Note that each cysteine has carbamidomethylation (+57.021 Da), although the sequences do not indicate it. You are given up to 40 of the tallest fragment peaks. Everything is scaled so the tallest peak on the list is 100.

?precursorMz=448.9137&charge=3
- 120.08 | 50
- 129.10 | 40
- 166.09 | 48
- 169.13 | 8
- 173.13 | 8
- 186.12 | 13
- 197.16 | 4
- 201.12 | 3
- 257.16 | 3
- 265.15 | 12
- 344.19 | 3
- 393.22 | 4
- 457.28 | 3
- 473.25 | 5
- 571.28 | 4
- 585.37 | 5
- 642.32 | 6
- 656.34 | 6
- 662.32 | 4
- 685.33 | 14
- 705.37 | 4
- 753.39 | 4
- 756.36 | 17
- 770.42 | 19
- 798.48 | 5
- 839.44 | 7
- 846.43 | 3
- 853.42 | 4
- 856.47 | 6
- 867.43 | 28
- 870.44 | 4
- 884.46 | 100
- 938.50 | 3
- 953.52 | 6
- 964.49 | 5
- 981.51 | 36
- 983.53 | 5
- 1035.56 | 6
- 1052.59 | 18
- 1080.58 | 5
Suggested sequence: KAAIRDDNPVVF
How sure: 90%
Mass error: -0.4 ppm; Matched intensity: 63%; Bonds covered: 5 of 11; Protein match: Pyruvate dehydrogenase E1 component subunit beta, mitochondrial (pdhb-1, O44451); Organism: Caenorhabditis elegans; Observed mass: 1343.719 Da; Order not fixed by the main ion series: K1-D7
Explained peaks:
166.09 → y(1)
265.15 → y(2)
770.42 → b(7)
884.46 → b(8)
981.51 → b(9)
1080.58 → b(10)
753.39 → b(7)-NH3
867.43 → b(8)-NH3
964.49 → b(9)-NH3
856.47 → a(8)
953.52 → a(9)
1052.59 → a(10)
120.08 → imm(F)

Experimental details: Sampled organism(s): Caenorhabditis elegans. Conditions of this sample: strain: syp-4::ha(ie29); gfp::cosa-1(meIs8); genotype: HA-tagged SYP-4, GFP-tagged COSA-1; material: meiotic nuclei from germline; time: young adult (48 hours after L1); medium: peptone-enriched nematode growth medium with E. coli OP50; treatment: bait: anti-HA antibody (SYP-4::HA); extract: anti-HA immunoprecipitation, in-gel digestion. Protease used: chymotrypsin.